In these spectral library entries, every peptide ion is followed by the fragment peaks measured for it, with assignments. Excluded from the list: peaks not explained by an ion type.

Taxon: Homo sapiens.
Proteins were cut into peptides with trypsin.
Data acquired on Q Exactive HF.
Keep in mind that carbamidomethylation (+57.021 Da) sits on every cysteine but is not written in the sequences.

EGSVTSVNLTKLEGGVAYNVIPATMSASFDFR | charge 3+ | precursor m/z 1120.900
1229.5604|100 <y11>, 322.1869|48 <y2>, 1342.6469|17 <y12>, 1061.4678|10 <y9>
278.1132|10 <internal YN>, 829.3828|9 <y7>, 349.1497|8 <internal AYN>, 270.1443|7 <internal PAT>
448.2187|7 <internal VAYN>, 169.0969|7 <internal PA>, 456.2029|7 <b5-H2O>, 615.2830|7 <y11++>
960.4240|7 <y8>, 136.0759|7 <immonium Y>, 1359.7266|7 <b13 iso1>, 214.1182|6 <internal VN>
1010.5261|6 <b20++ iso1>, 377.1805|6 <internal YNV>, 355.1611|6 <b4-H2O>, 256.0923|5 <b3-H2O>
186.1238|5 <internal VN-CO>, 175.1185|5 <y1>, 1132.5204|5 <y10>, 141.1020|4 <internal PA-CO>
345.1769|4 <internal GSVT>, 274.1028|4 <b3>, 1358.7129|4 <b13>, 742.3537|4 <y6>
1441.7076|4 <y13>, 642.3020|4 <b7-H2O>, 1555.7637|4 <y14>, 1010.0201|4 <b20++>
606.2758|3 <y11-H2O++>, 869.4439|3 <b9-H2O>, 235.1080|3 <internal AY>, 671.3163|3 <y5>
252.1340|3 <internal PAT-H2O>, 474.2180|3 <b5>, 671.8292|3 <y12++>, 970.4840|3 <b10-H2O>
822.4302|3 <b17++ iso1>, 285.1548|3 <internal GGVA>, 821.9316|2 <b17++>, 887.4458|2 <b9>
207.1124|2 <internal AY-CO>
Assignment confidence: 0.99

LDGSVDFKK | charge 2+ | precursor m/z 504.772
129.1024|100 <y1-H2O>, 780.4245|63 <y7>, 895.4525|60 <y8>, 201.1233|49 <a2>
229.1182|34 <b2>, 422.2761|31 <y3>, 276.1713|27 <internal FK>, 537.3007|23 <y4>
275.2079|22 <y2>, 636.3726|21 <y5>, 147.1129|19 <y1>, 359.1558|14 <internal DGSV>
877.4372|14 <y8-H2O>, 226.1190|13 <internal GSV-H2O>, 130.0863|13 <y1-NH3>, 520.2719|11 <y4-NH3>
723.4028|10 <y6>, 390.7150|9 <y7++>, 286.1393|8 <b3>, 302.1341|7 <internal SVD>
257.1959|7 <y2-H2O>, 448.2326|7 <y8++>, 244.1286|7 <internal GSV>, 120.0811|7 <immonium F>
260.0871|7 <internal DGS>, 355.1611|4 <b4-H2O>, 159.1127|3 <internal SV-CO>, 145.0603|3 <internal GS>
101.1079|3 <immonium K>, 762.4153|3 <y7-H2O>, 878.4242|3 <y8-NH3>, 187.1075|2 <internal SV>
391.1995|2 <internal DFK>, 117.0663|2 <internal GS-CO>, 519.2872|2 <y4-H2O>
Assignment confidence: 0.99

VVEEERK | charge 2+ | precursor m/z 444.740
690.3390|100 <y5>, 171.1493|78 <a2>, 129.1023|33 <y1-H2O>, 561.2993|23 <y4>
789.4078|13 <y6>, 199.1432|13 <b2>, 432.2571|13 <y3>, 395.2069|12 <y6++>
147.1126|9 <y1>, 336.6695|8 <y5-H2O++>, 672.3275|7 <y5-H2O>, 102.0549|7 <immonium E>
130.0861|6 <y1-NH3>
Assignment confidence: 0.90